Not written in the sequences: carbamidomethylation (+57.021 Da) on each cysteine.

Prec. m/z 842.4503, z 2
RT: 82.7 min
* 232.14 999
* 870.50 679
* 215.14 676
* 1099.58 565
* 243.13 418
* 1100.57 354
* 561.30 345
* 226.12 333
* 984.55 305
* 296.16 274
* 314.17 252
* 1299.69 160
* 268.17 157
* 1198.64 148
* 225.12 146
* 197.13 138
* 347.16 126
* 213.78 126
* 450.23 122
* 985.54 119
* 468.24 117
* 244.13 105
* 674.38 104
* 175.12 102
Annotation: 232.14: y2, 870.50: y8, 215.14: a2, 1099.58: y10, 243.13: b2, 561.30: y5, 226.12: AAT-H2O internal, 984.55: y9, 296.16: b3-H2O, 314.17: b3, 1299.69: y12, 1198.64: y11, 225.12: b2-H2O, 197.13: PV internal, 347.16: y3, 468.24: b5-H2O, 244.13: AAT internal, 674.38: y6, 175.12: y1
Candidate sequences:
  ELAATVDNPVITLDGR (confidence 99%)
Modified residues: none; Calculated mass: 1682.8839 Da; Error: +1.3 ppm; Explained intensity: 87%; Bond coverage: 12 of 15; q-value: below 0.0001; Precursor neutral mass: 1682.886 Da; Order taken from the database: E1-L2, P9-V10, T12-L13

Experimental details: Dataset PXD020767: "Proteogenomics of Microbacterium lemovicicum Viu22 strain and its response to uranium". Sample origin: Microbacterium sp. LEw-1055. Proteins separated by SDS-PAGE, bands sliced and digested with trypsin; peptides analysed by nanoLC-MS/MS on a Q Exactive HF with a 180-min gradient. Sample details: strain: Viu22. Protease for the digest: trypsin. Acquired on Q Exactive HF.